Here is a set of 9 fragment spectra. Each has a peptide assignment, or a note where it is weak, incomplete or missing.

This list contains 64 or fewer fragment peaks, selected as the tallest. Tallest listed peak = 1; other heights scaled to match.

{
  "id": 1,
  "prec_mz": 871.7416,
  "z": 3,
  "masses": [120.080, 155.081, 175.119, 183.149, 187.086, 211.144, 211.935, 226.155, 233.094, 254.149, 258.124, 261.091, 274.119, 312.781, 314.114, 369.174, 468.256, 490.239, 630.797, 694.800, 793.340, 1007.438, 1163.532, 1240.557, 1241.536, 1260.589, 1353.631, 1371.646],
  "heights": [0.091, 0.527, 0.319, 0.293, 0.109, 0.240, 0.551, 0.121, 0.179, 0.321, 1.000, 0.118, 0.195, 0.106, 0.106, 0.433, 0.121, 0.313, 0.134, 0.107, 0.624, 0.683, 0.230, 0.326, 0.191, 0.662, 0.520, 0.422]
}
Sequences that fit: {"EMAVVSEHLDELPGVDVTSDWER": 0.90}
Modifications: none
Formula: C112H173N29O41S
Theoretical neutral mass: 2612.2064 Da
Peak annotations: y1 175.119, y3 490.239, y6 793.340, y8 1007.438, y10 1163.532, y11 1260.589, y11++ 630.797, b2 261.091, b11 1240.557, b12 1353.631, b3-H2O 314.114, a2 233.094, PG internal 155.081, LP-CO internal 183.149, LP internal 211.144, PGV internal 254.149, PGVD internal 369.174

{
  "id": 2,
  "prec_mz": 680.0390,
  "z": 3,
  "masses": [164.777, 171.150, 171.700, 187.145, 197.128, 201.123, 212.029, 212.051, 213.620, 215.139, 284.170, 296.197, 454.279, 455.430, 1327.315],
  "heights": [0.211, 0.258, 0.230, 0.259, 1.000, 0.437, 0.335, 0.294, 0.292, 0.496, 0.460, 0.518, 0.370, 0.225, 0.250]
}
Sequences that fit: {"ITVVGLGAGDMDQLTIGIHK": 0.60}
Peak annotations: y2 284.170, y4 454.279, b2 215.139, b2-H2O 197.128, b3-H2O 296.197, a2 187.145, TV internal 201.123

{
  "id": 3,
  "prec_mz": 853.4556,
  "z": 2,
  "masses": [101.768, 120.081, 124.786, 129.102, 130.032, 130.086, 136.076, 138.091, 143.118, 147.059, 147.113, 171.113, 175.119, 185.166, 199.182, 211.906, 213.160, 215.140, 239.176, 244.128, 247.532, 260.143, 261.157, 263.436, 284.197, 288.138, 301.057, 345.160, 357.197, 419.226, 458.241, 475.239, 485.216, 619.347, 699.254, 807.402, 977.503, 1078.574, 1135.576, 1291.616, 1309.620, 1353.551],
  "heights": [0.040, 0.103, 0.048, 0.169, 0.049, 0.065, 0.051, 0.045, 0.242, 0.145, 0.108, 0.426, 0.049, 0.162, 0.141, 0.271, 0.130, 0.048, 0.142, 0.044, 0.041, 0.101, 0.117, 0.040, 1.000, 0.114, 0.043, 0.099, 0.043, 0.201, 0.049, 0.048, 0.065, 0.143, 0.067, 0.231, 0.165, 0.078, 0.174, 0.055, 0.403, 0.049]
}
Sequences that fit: {"GILIC[+71.0371]GTGIGMSISANK": 0.90}
Peak annotations: y1 147.113, y2 261.157, y4 419.226, y6 619.347, y8 807.402, y10 977.503, y11 1078.574, y12 1135.576, y13 1309.620, b2 171.113, b3 284.197, y1-H2O 129.102, y1-NH3 130.086, y2-NH3 244.128, y13-H2O 1291.616, a2 143.118, IC[+71.0371]-CO internal 260.143, IC[+71.0371] internal 288.138, IC[+71.0371]G internal 345.160, LIC[+71.0371]G internal 458.241

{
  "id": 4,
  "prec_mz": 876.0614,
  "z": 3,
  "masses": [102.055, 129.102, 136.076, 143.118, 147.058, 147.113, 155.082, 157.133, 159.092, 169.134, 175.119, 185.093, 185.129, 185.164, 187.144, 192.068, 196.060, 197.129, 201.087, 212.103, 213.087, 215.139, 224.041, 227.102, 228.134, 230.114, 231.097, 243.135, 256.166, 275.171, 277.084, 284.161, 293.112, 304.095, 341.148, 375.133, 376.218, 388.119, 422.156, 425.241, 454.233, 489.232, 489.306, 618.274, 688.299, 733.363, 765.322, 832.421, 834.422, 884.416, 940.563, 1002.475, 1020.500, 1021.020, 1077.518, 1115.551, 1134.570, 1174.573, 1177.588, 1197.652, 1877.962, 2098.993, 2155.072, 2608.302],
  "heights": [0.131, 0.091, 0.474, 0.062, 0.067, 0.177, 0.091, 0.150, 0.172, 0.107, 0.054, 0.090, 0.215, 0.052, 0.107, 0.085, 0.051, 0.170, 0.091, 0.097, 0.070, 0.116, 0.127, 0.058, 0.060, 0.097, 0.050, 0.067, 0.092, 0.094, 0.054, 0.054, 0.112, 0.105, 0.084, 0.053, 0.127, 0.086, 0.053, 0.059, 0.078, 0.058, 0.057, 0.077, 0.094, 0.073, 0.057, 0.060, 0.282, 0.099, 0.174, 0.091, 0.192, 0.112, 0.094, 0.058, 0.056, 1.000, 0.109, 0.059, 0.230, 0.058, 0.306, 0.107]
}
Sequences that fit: {"ALAEC[+71.0371]EPVYEEM[+15.9949]PGWTEDITGAK": 0.90}
Peak annotations: y1 147.113, y3 275.171, y4 376.218, y5 489.306, y7 733.363, y8 834.422, y9 1020.500, y10 1077.518, y11 1174.573, b2 185.129, b3 256.166, b6 688.299, b8 884.416, y1-H2O 129.102, y9-H2O 1002.475, a2 157.133, PG internal 155.082, PV-CO internal 169.134, IT-CO internal 187.144, PV internal 197.129, AE internal 201.087, TGA-H2O internal 212.103, TE-H2O internal 213.087, IT internal 215.139, EP internal 227.102, TGA internal 230.114, TE internal 231.097, EM[+15.9949] internal 277.084, YE internal 293.112, EC[+71.0371] internal 304.095, AEC[+71.0371] internal 375.133, YEE internal 422.156, EPVY internal 489.232, PVYEE internal 618.274, imm. E 102.055, imm. Y 136.076, imm. W 159.092

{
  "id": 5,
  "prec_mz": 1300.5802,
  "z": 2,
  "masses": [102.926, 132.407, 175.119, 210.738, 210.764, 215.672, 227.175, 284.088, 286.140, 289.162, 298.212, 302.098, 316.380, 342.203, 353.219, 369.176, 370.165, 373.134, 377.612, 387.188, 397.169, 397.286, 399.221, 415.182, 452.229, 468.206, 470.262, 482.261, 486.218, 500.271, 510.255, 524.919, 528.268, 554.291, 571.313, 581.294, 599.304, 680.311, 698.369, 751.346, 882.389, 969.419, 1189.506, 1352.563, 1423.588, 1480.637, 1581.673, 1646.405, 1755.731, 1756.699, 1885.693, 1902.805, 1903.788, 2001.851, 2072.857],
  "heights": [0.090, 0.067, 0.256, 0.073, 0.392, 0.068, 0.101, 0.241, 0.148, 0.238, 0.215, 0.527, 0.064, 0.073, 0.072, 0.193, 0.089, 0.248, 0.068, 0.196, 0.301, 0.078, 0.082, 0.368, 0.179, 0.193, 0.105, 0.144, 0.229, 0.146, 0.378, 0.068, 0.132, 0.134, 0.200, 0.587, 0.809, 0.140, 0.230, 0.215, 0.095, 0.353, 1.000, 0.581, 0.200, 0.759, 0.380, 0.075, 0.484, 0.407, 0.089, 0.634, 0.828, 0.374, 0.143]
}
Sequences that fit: {"EGDLLAVFC[+71.0371]TGAYGYSMANNYNR": 0.90}
Peak annotations: y1 175.119, y2 289.162, y3 452.229, y5 680.311, y6 751.346, y7 882.389, y8 969.419, y10 1189.506, y11 1352.563, y12 1423.588, y13 1480.637, y14 1581.673, y15 1755.731, y16 1902.805, y17 2001.851, b3 302.098, b4 415.182, b5 528.268, b6 599.304, b7 698.369, b3-H2O 284.088, b4-H2O 397.169, b5-H2O 510.255, b6-H2O 581.294, a4 387.188, a5 500.271, LL internal 227.175, GDL internal 286.140, LLA internal 298.212, DLL internal 342.203, GDLL internal 399.221

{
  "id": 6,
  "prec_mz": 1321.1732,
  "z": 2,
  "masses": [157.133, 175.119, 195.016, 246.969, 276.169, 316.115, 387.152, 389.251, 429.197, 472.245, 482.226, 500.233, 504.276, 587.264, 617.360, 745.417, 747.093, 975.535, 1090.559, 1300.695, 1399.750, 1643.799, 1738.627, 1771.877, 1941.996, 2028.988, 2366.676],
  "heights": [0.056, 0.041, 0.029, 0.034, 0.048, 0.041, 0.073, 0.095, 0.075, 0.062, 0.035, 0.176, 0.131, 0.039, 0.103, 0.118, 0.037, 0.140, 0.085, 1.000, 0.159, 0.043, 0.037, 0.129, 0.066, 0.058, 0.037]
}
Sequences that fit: {"AIEDALSGIEQDVPIDMVQIDLTR": 0.99}
Modifications: none
Formula: C113H189N29O41S
Theoretical neutral mass: 2640.3316 Da
Peak annotations: y1 175.119, y2 276.169, y3 389.251, y4 504.276, y5 617.360, y6 745.417, y8 975.535, y9 1090.559, y11 1300.695, y12 1399.750, y15 1771.877, y17 1941.996, y18 2028.988, b4 429.197, b5 500.233, b5-H2O 482.226, a2 157.133, EDA internal 316.115

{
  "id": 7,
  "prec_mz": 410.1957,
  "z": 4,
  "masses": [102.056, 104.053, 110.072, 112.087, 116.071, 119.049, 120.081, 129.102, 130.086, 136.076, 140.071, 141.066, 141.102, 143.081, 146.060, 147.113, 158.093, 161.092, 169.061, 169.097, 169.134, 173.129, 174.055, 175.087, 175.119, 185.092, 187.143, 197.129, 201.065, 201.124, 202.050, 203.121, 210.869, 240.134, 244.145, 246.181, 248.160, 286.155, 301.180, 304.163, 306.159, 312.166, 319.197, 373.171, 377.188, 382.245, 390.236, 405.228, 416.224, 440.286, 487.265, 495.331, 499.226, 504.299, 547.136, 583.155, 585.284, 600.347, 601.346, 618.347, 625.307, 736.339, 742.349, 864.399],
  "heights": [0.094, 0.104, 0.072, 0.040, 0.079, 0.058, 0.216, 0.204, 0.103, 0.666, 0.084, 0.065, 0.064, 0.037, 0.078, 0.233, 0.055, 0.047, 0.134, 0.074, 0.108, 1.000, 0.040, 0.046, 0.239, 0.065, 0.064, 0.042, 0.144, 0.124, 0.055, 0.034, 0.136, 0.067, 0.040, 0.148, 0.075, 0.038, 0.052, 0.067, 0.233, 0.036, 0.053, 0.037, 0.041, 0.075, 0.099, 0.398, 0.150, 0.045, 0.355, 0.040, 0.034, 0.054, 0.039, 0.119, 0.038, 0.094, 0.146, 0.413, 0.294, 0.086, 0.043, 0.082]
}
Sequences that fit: {"KHEAEFMDYPAATK": 0.90}
Modifications: none
Formula: C73H108N18O23S
Theoretical neutral mass: 1636.7555 Da
Peak annotations: y1 147.113, y2 248.160, y3 319.197, y4 390.236, y5++ 244.145, b6 742.349, y1-H2O 129.102, y1-NH3 130.086, y2-NH3++ 116.071, b3-H2O 377.188, PAA internal 240.134, imm. E 102.056, imm. M 104.053, imm. H 110.072, imm. F 120.081, imm. Y 136.076

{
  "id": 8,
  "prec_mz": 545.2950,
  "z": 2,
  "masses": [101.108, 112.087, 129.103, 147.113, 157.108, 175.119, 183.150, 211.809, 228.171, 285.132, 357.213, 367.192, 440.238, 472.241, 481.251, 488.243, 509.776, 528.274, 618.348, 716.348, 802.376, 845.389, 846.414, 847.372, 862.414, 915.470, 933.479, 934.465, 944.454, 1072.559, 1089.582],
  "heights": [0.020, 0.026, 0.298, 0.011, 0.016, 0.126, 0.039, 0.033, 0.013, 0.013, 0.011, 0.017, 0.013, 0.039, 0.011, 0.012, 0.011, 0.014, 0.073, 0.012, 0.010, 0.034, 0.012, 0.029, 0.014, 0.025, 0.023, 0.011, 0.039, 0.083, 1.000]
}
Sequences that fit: {"KVEDIC[+71.0371]RR": 0.90}
Peak annotations: y1 175.119, y4 618.348, y5++ 367.192, y6 862.414, y7++ 481.251, b2 228.171, b3 357.213, b4 472.241, b7 915.470, y1-H2O 157.108, y3-NH3 488.243, y5-NH3 716.348, y6-NH3 845.389, y7-NH3 944.454, a1 101.108, prec 1089.582, imm. R-NH3 112.087

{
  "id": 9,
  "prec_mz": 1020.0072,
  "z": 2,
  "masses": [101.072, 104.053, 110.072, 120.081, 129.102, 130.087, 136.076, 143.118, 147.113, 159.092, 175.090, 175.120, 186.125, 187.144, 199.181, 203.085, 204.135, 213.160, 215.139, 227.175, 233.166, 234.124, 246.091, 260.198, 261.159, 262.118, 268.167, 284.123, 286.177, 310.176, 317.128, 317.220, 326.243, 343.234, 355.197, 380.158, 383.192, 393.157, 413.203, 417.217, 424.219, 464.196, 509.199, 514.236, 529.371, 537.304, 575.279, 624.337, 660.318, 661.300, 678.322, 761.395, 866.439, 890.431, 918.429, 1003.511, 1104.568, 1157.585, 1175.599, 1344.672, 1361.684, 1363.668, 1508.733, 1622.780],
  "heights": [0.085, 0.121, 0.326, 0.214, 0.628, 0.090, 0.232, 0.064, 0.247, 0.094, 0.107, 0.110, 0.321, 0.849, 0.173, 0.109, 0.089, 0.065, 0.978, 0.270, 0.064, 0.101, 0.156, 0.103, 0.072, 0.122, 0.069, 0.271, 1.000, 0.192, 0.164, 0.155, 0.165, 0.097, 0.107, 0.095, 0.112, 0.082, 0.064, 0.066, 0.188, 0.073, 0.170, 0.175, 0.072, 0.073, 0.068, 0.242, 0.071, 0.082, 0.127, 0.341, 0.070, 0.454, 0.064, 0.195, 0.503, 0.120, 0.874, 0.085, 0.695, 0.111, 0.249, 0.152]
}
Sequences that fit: {"TLAMNFWATIEHSLNYK": 0.99}
Modifications: none
Formula: C94H139N23O26S
Theoretical neutral mass: 2037.9982 Da
Peak annotations: y1 147.113, y2 310.176, y3 424.219, y4 537.304, y5 624.337, y6 761.395, y7 890.431, y8 1003.511, y9 1104.568, y10 1175.599, y11 1361.684, y12 1508.733, y13 1622.780, b2 215.139, b3 286.177, b4 417.217, b6 678.322, y1-H2O 129.102, y1-NH3 130.087, y10-H2O 1157.585, y11-NH3 1344.672, b3-H2O 268.167, b5-NH3 514.236, b6-H2O 660.318, b6-NH3 661.300, b8-NH3 918.429, a2 187.144, AM-CO internal 175.090, AM internal 203.085, NF-CO internal 234.124, MN internal 246.091, NF internal 262.118, AMN internal 317.128, MNF internal 393.157, AMNF internal 464.196, imm. M 104.053, imm. H 110.072, imm. F 120.081, imm. Y 136.076, imm. W 159.092

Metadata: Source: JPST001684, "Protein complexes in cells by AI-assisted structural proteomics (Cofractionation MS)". Derived from Bacillus subtilis subsp. subtilis str. 168. Protease: trypsin. Measurements were performed with Q Exactive as the instrument.